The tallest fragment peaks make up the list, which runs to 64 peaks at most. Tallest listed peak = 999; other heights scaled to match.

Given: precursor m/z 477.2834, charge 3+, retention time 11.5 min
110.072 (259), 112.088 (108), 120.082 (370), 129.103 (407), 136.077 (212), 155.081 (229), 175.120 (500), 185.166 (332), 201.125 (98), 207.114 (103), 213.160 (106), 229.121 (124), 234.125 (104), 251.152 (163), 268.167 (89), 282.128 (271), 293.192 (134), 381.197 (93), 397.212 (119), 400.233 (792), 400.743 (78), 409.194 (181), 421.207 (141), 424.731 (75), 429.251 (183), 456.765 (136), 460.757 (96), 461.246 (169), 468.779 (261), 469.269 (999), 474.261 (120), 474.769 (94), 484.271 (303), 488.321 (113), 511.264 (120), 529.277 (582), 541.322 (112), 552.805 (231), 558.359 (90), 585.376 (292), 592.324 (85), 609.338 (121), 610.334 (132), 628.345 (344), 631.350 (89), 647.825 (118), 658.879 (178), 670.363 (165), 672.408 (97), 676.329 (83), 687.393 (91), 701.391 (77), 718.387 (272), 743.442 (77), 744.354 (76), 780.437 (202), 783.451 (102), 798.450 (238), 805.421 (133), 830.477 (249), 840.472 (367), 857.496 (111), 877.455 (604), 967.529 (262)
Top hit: IVIHHSASPTVLR
Reliability: 99%
Theoretical neutral mass: 1428.8201 Da
From protein: Animal peptidoglycan recognition proteins homologous to Bacteriophage T3 lysozyme (DEACI_2075, A0A8S0VYL6)
Protein positions: 6-18
Precursor neutral mass: 1428.828 Da
Peak identities:
y1 +R 175.120
y4 +TVL 488.321
y5 +P 585.376
y5^2 293.192
y6 +S 672.408
y7 +A 743.442
y8 +S 830.477
y9 +H 967.529
y9^2 484.271
y10^2 +H 552.805
y11^2 +I 609.338
y12^2 +V 658.879
b2 +IV 213.160
b6 687.393
a2 185.166
imm(H) 110.072
imm(R-NH3) 112.088
Probable second peptide in the scan: FSSGLSAQR/2 at m/z 476.75, with y4 461.246, y6 631.350, y7 718.387, y8 805.421

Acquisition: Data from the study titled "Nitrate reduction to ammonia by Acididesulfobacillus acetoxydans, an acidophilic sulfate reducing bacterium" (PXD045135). The analysed material came from Acididesulfobacillus acetoxydans. Recorded for this sample: strain: DSM 29876; material: cells; medium: anoxic basal medium with glycerol and yeast extract; time: mid-exponential phase; treatment: sulfate as electron acceptor (20 mM sulfate). Digestion of the proteins employed trypsin. Run on Orbitrap Exploris 480, fragmented with HCD.